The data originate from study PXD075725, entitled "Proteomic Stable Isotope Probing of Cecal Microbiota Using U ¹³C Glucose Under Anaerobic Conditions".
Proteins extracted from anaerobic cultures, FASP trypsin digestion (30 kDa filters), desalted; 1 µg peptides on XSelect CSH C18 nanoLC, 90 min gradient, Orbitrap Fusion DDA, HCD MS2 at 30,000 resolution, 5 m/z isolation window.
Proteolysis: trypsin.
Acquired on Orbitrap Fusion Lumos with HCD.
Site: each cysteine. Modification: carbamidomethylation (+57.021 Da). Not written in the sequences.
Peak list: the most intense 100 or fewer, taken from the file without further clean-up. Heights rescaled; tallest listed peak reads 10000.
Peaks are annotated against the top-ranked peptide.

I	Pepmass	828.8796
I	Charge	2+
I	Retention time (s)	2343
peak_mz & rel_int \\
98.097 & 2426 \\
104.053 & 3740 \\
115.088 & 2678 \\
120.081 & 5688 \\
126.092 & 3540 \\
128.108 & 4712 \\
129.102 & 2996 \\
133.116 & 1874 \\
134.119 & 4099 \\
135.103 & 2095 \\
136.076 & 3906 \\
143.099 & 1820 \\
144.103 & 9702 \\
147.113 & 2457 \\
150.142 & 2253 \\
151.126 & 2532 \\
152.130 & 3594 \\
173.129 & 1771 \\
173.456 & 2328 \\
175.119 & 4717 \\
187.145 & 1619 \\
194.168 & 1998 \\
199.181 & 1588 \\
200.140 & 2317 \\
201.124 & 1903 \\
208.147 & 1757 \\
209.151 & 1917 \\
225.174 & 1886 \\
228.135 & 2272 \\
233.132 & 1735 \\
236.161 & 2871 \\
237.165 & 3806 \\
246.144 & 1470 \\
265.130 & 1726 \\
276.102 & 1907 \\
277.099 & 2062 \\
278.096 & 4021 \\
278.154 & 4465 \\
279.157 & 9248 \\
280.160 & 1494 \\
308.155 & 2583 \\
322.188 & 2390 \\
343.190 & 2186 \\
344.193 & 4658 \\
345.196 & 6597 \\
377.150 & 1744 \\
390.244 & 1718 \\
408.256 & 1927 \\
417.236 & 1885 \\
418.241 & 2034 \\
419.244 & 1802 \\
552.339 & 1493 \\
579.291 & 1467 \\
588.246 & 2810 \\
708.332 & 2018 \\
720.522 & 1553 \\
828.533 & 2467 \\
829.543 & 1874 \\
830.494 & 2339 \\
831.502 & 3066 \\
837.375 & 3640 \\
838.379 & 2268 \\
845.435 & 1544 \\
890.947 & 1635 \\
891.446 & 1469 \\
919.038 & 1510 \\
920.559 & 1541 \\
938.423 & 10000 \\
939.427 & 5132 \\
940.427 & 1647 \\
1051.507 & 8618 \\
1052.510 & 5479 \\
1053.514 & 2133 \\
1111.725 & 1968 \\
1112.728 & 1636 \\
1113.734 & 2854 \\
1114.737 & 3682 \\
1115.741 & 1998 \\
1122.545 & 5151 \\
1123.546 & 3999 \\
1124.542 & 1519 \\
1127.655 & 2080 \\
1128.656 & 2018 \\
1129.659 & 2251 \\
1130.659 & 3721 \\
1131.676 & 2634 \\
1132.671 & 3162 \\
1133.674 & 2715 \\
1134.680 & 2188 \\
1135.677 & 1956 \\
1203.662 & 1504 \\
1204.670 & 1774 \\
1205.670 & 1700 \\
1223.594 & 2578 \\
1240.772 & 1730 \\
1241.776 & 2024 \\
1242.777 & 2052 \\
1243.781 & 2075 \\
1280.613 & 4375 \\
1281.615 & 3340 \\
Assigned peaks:
104.053,imm M
120.081,imm F
175.119,y1
276.102,b3
322.188,y2
377.150,b4
579.291,y4
588.246,b7-H2O
708.332,y5
837.375,y6
838.379,y6 13C
938.423,y7
939.427,y7 13C
940.427,y7 13C2
1051.507,y8
1052.510,y8 13C
1053.514,y8 13C2
1122.545,y9
1123.546,y9 13C
1124.542,y9 13C2
1223.594,y10
1280.613,y11
1281.615,y11 13C
Interpretation: AGM[+15.9949]TGTALTEEQEFR, probability 99%
PTMs: oxidation on M3; Chemical formula: C68H109N19O27S; Share of listed intensity explained: 30%; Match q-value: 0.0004; Precursor neutral mass: 1655.745 Da